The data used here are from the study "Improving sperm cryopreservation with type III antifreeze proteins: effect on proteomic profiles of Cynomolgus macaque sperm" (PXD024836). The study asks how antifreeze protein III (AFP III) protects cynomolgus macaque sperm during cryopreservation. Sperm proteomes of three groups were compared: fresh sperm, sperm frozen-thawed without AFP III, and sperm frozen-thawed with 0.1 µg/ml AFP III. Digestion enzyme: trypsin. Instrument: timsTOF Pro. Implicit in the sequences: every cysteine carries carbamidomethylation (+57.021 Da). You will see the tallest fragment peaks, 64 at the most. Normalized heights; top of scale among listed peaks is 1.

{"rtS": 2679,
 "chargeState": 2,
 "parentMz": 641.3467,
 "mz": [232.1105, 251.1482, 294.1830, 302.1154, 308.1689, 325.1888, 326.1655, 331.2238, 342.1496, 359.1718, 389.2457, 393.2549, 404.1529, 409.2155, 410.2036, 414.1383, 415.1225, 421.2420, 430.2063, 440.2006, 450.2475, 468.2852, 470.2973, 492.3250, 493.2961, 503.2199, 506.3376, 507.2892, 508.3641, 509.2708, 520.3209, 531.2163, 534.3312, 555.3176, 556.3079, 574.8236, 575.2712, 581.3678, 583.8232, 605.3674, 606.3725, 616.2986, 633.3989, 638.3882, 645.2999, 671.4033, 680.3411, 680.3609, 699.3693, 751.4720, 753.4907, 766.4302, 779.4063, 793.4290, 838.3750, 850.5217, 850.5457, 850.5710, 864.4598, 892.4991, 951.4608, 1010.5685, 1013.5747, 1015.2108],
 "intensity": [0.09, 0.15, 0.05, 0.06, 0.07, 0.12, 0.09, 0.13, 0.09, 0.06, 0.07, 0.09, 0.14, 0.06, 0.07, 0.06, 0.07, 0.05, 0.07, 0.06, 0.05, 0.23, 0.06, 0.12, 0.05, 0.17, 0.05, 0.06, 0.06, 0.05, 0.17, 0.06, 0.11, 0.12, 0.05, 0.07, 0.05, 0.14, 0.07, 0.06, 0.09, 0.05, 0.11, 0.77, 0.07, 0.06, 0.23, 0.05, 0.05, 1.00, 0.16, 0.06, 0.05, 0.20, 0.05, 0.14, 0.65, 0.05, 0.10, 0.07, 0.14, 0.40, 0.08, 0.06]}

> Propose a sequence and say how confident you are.
DGVCVLGLHLAK
Probability correct: 99%

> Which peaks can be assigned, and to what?
251.15 -> int. LH | 308.17 -> int. GLH | 359.17 -> int. VCV | 414.14 -> b4-H2O | 430.21 -> int. CVLG | 468.29 -> y4 | 503.22 -> a5 | 531.22 -> b5 | 555.32 -> y10(2+) | 581.37 -> y5 | 583.82 -> y11(2+) | 638.39 -> y6 | 751.47 -> y7 | 850.55 -> y8 | 951.46 -> b9 | 1010.57 -> y9

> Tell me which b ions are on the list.
b5 and b9.